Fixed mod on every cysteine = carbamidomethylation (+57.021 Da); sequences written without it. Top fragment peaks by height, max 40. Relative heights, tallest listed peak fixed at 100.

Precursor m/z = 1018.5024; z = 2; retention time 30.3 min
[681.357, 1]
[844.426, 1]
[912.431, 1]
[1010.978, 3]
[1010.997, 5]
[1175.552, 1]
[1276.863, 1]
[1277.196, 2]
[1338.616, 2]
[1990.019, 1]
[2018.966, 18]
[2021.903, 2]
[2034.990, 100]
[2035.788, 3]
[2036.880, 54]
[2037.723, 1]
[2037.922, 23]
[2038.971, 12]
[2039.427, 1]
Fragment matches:
mz,ion
1175.552,y11
1338.616,y12
681.357,b6-NH3
844.426,b7-NH3
ID: QKVNEVYSANENDLIDGK
Assignment confidence: about even, 60%
Observed mass: 2034.990 Da

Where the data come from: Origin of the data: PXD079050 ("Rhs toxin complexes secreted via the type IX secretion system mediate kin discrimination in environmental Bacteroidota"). Species of origin: Chryseobacterium nematophagum. Proteins were subjected to digestion with trypsin. Data were collected on timsTOF HT.